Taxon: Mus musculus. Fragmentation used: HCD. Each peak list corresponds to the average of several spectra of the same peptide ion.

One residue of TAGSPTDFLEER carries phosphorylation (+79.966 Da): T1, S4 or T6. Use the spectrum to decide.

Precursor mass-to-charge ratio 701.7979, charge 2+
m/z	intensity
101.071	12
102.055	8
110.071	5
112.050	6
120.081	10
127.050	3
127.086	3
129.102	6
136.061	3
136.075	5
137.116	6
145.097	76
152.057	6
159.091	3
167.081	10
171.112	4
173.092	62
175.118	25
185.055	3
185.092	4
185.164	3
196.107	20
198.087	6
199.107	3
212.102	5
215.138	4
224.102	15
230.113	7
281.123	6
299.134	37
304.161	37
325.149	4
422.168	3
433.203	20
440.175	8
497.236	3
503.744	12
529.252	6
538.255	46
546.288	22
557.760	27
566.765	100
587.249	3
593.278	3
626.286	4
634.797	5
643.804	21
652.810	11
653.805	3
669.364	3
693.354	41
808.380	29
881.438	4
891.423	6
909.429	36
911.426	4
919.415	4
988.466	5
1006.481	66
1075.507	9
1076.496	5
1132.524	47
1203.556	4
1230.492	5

Ion evidence (y8++ at 503.744, y7+ at 909.429 and y8+ at 1006.481) fits S4, not T6. It is S4, and not T1, that fits b2+ at 173.092, b3+ at 230.113 and y10+ at 1230.492. With the modification at S4, the peptide reads TAGS[Phospho]PTDFLEER.

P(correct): 99%
Identified fragments:
175.118 → y1+
304.161 → y2+
433.203 → y3+
546.288 → y4+
693.354 → y5+
808.380 → y6+
909.429 → y7+
1006.481 → y8+
503.744 → y8++
1230.492 → y10+
173.092 → b2+
230.113 → b3+
891.423 → y7-H2O+
988.466 → y8-H2O+
1075.507 → y9-H3PO4+
538.255 → y9-H3PO4++
1132.524 → y10-H3PO4+
566.765 → y10-H3PO4++
1203.556 → y11-H3PO4+
212.102 → b3-H2O+
299.134 → b4-H3PO4+
497.236 → b6-H3PO4+
145.097 → a2+
652.810 → precursor-H3PO4++
171.112 → internal-PT-CO
199.107 → internal-PT
102.055 → imm. E
120.081 → imm. F
1076.496 → y9-H3PO4+ iso1